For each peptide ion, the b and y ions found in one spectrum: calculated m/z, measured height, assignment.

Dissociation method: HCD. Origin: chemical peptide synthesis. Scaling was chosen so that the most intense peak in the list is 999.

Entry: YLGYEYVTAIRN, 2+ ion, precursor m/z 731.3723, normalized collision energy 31
1185.590   999 y_10
836.462   579 y_7
965.505   500 y_8
574.331   460 y_5
277.155   420 b_2
673.399   400 y_6
334.176   390 b_3
473.283   150 y_4
1128.568   150 y_9
289.162   130 y_2
402.246   80 y_3
626.282   70 b_5
1298.674   50 y_11
497.239   40 b_4
789.345   10 b_6

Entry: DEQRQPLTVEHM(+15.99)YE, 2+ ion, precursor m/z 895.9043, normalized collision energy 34
1196.591   999 b_10
667.328   779 b_11(2+)
1067.548   310 b_9
657.295   300 b_5
529.237   260 b_4
740.846   250 b_12(2+)
867.432   240 b_7
968.480   210 b_8
595.218   200 y_4
484.743   160 b_8(2+)
458.159   140 y_3
598.799   70 b_10(2+)
1333.650   70 b_11
245.077   60 b_2
148.060   50 y_1
534.278   50 b_9(2+)
838.391   50 y_13(2+)
724.261   40 y_5
823.329   30 y_6

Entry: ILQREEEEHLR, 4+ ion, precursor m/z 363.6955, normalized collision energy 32
288.203   999 y_2
613.300   899 y_9(2+)
175.119   859 y_1
425.262   799 y_3
213.135   739 y_3(2+)
554.305   440 y_4
446.897   290 y_10(3+)
549.270   210 y_8(2+)
683.347   190 y_5
409.202   150 y_9(3+)
277.656   80 y_4(2+)
941.432   70 y_7
342.177   50 y_5(2+)

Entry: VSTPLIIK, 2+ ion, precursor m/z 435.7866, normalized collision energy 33
583.418   999 y_5
771.497   599 y_7
260.197   340 y_2
684.465   340 y_6
373.281   330 y_3
292.213   320 y_5(2+)
147.113   270 y_1
187.108   240 b_2
486.365   160 y_4
342.736   30 y_6(2+)

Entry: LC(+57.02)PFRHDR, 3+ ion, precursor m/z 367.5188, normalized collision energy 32
414.217   999 y_6(2+)
175.119   749 y_1
494.233   250 y_7(2+)
427.205   140 y_3
365.691   90 y_5(2+)
406.205   90 b_6(2+)
274.122   60 b_2
290.146   50 y_2
292.157   50 y_4(2+)
811.403   10 b_6

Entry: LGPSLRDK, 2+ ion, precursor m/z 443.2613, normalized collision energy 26
358.208   999 y_6(2+)
386.719   609 y_7(2+)
772.431   240 y_7
715.410   180 y_6
618.357   110 y_5
171.113   70 b_2
147.113   40 y_1
531.325   40 y_4
739.410   40 b_7
418.241   20 y_3

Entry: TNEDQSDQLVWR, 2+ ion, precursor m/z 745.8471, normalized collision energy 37
361.198   999 y_2
216.098   889 b_2
701.409   869 y_5
903.468   779 y_7
175.119   689 y_1
460.267   500 y_3
1031.527   480 y_8
1146.554   480 y_9
816.436   370 y_6
573.351   330 y_4
1275.596   270 y_10
345.140   150 b_3
460.167   110 b_4

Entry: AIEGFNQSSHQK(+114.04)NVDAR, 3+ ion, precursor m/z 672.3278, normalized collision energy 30
915.927   999 y_15(2+)
851.406   759 y_14(2+)
246.156   440 y_2
185.128   310 b_2
749.361   290 y_12(2+)
628.311   170 y_10(2+)
822.896   170 y_13(2+)
574.294   90 y_5
692.340   90 y_11(2+)
944.491   90 y_7
816.432   80 y_6
361.183   60 y_3
584.794   60 y_9(2+)
1081.550   60 y_8
1168.582   60 y_9
175.119   40 y_1
460.251   40 y_4
541.279   40 y_8(2+)
1255.614   40 y_10
314.171   30 b_3
371.193   20 b_4
972.470   10 y_16(2+)

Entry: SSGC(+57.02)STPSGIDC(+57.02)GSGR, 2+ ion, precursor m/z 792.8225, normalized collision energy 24
1005.442   999 y_10
651.252   140 y_6
580.203   120 b_6
1106.490   110 y_11
1193.521   110 y_12
392.123   100 b_4
705.790   90 y_14(2+)
821.357   70 y_8
536.225   50 y_5
677.280   40 y_13(2+)
908.389   40 y_9
934.393   40 b_10
376.194   30 y_4
503.225   30 y_10(2+)
764.336   30 y_7
232.140   20 y_2
479.155   20 b_5
553.748   20 y_11(2+)
749.306   20 y_15(2+)
1049.420   20 b_11
319.172   10 y_3

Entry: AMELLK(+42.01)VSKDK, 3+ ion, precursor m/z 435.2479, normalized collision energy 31
746.441   999 y_6
576.335   869 y_5
477.267   729 y_4
859.525   669 y_7
551.329   470 y_9(2+)
430.266   450 y_7(2+)
262.140   360 y_2
486.808   330 y_8(2+)
203.085   320 b_2
147.113   250 y_1
616.850   200 y_10(2+)
373.724   180 y_6(2+)
390.235   170 y_3
972.609   100 y_8
332.127   90 b_3

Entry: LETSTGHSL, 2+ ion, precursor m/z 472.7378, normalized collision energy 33
702.342   999 y_7
243.134   909 b_2
356.193   420 y_3
601.294   350 y_6
132.102   310 y_1
813.374   310 b_8
413.214   300 y_4
514.262   270 y_5
831.384   250 y_8
110.071   180 imm H
219.134   120 y_2
344.182   50 b_3
301.151   10 y_6(2+)